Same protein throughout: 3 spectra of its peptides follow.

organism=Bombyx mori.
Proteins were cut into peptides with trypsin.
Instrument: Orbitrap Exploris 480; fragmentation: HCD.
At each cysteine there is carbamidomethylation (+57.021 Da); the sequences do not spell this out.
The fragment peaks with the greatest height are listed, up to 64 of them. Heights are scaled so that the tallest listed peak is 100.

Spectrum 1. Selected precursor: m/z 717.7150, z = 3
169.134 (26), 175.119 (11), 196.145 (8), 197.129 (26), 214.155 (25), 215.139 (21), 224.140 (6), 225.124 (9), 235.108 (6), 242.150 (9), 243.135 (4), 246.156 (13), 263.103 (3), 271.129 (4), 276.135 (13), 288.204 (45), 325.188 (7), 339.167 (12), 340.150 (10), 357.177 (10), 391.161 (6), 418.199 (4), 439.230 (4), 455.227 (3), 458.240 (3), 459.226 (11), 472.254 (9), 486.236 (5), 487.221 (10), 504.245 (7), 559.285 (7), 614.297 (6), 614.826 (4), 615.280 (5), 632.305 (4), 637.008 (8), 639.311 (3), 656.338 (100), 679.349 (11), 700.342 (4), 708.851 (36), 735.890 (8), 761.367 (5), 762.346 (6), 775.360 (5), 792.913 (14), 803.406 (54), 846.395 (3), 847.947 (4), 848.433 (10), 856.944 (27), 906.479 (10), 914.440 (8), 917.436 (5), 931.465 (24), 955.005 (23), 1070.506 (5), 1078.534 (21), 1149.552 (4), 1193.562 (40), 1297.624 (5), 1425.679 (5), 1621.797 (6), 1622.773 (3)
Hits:
#1 EIPVQNIEVLCARPEDLR | 0.99
What each peak is:
169.134 26 n/a
175.119 11 y1
196.145 8 n/a
197.129 26 n/a
214.155 25 n/a
215.139 21 a2
224.140 6 n/a
225.124 9 b2-H2O
235.108 6 n/a
242.150 9 n/a
243.135 4 b2
246.156 13 n/a
263.103 3 n/a
271.129 4 n/a
276.135 13 n/a
288.204 45 y2
325.188 7 internal PVQ
339.167 12 n/a
340.150 10 n/a
357.177 10 n/a
391.161 6 n/a
418.199 4 n/a
439.230 4 internal PVQN
455.227 3 n/a
458.240 3 n/a
459.226 11 n/a
472.254 9 n/a
486.236 5 n/a
487.221 10 n/a
504.245 7 n/a
559.285 7 n/a
614.297 6 n/a
614.826 4 y10^2
615.280 5 n/a
632.305 4 n/a
637.008 8 y16^3
639.311 3 n/a
656.338 100 n/a
679.349 11 y11^2
700.342 4 n/a
708.851 36 n/a
735.890 8 y12^2
761.367 5 n/a
762.346 6 n/a
775.360 5 n/a
792.913 14 y13^2
803.406 54 n/a
846.395 3 n/a
847.947 4 n/a
848.433 10 y14-NH3^2
856.944 27 y14^2
906.479 10 y15^2
914.440 8 n/a
917.436 5 n/a
931.465 24 n/a
955.005 23 y16^2
1070.506 5 n/a
1078.534 21 n/a
1149.552 4 n/a
1193.562 40 n/a
1297.624 5 n/a
1425.679 5 n/a
1621.797 6 n/a
1622.773 3 n/a
Apparently also in the isolation window: QLDFQFPSPEAR (2+, m/z 717.86): b2 242.150, y2 246.156, b3 357.177, y4 472.254, b4 504.245, y5 559.285, b5 632.305, y6 656.338, y7 803.406, y8 931.465, y9 1078.534, y10 1193.562

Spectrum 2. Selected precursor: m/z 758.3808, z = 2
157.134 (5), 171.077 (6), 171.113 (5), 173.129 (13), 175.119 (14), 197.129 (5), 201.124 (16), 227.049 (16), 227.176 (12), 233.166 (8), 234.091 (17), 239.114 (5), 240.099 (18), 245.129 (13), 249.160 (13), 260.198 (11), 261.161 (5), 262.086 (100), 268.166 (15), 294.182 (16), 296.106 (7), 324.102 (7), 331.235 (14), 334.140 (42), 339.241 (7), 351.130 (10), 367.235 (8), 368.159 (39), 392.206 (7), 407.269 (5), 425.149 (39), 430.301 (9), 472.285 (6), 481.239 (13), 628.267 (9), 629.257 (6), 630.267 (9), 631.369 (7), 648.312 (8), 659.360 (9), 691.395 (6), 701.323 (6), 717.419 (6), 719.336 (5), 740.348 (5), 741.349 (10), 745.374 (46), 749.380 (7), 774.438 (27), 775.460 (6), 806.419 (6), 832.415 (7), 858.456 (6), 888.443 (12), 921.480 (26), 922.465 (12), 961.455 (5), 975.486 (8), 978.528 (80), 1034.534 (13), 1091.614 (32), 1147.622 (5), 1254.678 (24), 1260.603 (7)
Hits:
#1 TCYIGFGGTEVALK | 0.99
What each peak is:
157.134 5 n/a
171.077 6 n/a
171.113 5 n/a
173.129 13 n/a
175.119 14 n/a
197.129 5 n/a
201.124 16 n/a
227.049 16 n/a
227.176 12 n/a
233.166 8 n/a
234.091 17 a2
239.114 5 n/a
240.099 18 n/a
245.129 13 n/a
249.160 13 n/a
260.198 11 y2
261.161 5 n/a
262.086 100 b2
268.166 15 n/a
294.182 16 n/a
296.106 7 n/a
324.102 7 n/a
331.235 14 y3
334.140 42 n/a
339.241 7 n/a
351.130 10 n/a
367.235 8 n/a
368.159 39 n/a
392.206 7 n/a
407.269 5 n/a
425.149 39 b3
430.301 9 y4
472.285 6 n/a
481.239 13 n/a
628.267 9 n/a
629.257 6 n/a
630.267 9 n/a
631.369 7 n/a
648.312 8 n/a
659.360 9 n/a
691.395 6 n/a
701.323 6 n/a
717.419 6 y7
719.336 5 n/a
740.348 5 n/a
741.349 10 n/a
745.374 46 n/a
749.380 7 precursor-H2O^2
774.438 27 y8
775.460 6 n/a
806.419 6 n/a
832.415 7 n/a
858.456 6 n/a
888.443 12 n/a
921.480 26 n/a
922.465 12 n/a
961.455 5 n/a
975.486 8 n/a
978.528 80 y10
1034.534 13 n/a
1091.614 32 y11
1147.622 5 n/a
1254.678 24 y12
1260.603 7 n/a

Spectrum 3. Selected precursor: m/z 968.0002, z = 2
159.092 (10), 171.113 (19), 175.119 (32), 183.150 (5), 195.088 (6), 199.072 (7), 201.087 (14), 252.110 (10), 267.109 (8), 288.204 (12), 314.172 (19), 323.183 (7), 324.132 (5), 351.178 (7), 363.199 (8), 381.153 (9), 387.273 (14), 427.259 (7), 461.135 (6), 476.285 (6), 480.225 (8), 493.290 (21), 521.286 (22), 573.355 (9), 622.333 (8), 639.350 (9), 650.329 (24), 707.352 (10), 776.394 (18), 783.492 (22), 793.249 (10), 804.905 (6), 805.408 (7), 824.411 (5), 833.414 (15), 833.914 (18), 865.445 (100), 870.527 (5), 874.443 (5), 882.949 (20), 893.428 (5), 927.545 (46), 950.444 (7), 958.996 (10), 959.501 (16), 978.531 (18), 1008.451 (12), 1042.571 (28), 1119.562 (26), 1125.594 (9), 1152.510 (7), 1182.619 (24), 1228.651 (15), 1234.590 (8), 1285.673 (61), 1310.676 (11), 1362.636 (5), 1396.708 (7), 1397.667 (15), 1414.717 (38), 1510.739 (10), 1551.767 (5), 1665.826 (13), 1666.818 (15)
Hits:
#1 AVVGGHEGWDGSPLWVIR | 0.99
What each peak is:
159.092 10 imm W
171.113 19 b2
175.119 32 y1
183.150 5 n/a
195.088 6 internal GH
199.072 7 n/a
201.087 14 n/a
252.110 10 internal GGH
267.109 8 internal HE
288.204 12 y2
314.172 19 n/a
323.183 7 n/a
324.132 5 internal GHE
351.178 7 internal VGGH
363.199 8 n/a
381.153 9 internal GGHE
387.273 14 y3
427.259 7 n/a
461.135 6 n/a
476.285 6 n/a
480.225 8 n/a
493.290 21 a6
521.286 22 b6
573.355 9 y4
622.333 8 a7
639.350 9 n/a
650.329 24 b7
707.352 10 b8
776.394 18 y13^2
783.492 22 y6
793.249 10 n/a
804.905 6 y14^2
805.408 7 y14^2 isotope
824.411 5 n/a
833.414 15 y15^2
833.914 18 y15^2 isotope
865.445 100 n/a
870.527 5 y7
874.443 5 n/a
882.949 20 y16^2
893.428 5 b9
927.545 46 y8
950.444 7 n/a
958.996 10 precursor-H2O^2
959.501 16 precursor-H2O^2 isotope
978.531 18 n/a
1008.451 12 b10
1042.571 28 y9
1119.562 26 n/a
1125.594 9 n/a
1152.510 7 b12
1182.619 24 n/a
1228.651 15 y10
1234.590 8 n/a
1285.673 61 y11
1310.676 11 n/a
1362.636 5 n/a
1396.708 7 y12-H2O
1397.667 15 n/a
1414.717 38 y12
1510.739 10 n/a
1551.767 5 y13
1665.826 13 y15
1666.818 15 y15 isotope
Apparently also in the isolation window: EALILYDPLNSNHFYK (2+, m/z 968.99): b2 201.087, b3 314.172, b4 427.259, y9 1119.562, y10 1234.590, y12 1510.739

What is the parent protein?
Farnesoic acid O-methyltransferase (101739569, A0A8R1WEW3).

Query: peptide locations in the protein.
AVVGGHEGWDGSPLWVIR (118-135), EIPVQNIEVLCARPEDLR (162-179), TCYIGFGGTEVALK (226-239).

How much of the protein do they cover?
A total of 50 of 248 residues (20%).